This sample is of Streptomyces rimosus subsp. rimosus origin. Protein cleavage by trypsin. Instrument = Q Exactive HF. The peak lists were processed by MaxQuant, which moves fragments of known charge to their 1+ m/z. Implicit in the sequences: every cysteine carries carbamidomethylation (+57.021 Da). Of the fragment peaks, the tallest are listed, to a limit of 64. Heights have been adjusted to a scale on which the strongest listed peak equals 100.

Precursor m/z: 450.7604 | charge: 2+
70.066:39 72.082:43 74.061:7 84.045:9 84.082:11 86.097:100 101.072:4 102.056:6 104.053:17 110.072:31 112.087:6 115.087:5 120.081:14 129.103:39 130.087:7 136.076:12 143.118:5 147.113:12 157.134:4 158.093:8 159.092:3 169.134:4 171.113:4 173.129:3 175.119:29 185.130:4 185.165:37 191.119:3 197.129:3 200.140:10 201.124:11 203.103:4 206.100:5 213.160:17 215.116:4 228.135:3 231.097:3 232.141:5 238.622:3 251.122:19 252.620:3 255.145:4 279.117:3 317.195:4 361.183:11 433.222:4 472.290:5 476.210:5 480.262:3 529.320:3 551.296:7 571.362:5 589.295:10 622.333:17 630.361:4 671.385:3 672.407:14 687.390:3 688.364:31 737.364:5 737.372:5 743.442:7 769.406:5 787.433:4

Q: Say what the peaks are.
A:
175.119 → y1+ +R
232.141 → y2+ +G
361.183 → y3+ +E
476.210 → y4+ +D
589.295 → y5+ +L
688.364 → y6+ +V
787.433 → y7+ +V
213.160 → b2+ +IV
158.093 → y1-NH3+
215.116 → y2-NH3+
185.165 → a2+
72.082 → imm V
84.045 → imm E-H2O
86.097 → imm L/I
102.056 → imm E
112.087 → imm R-NH3

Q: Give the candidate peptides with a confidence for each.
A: IVVLDEGR 99%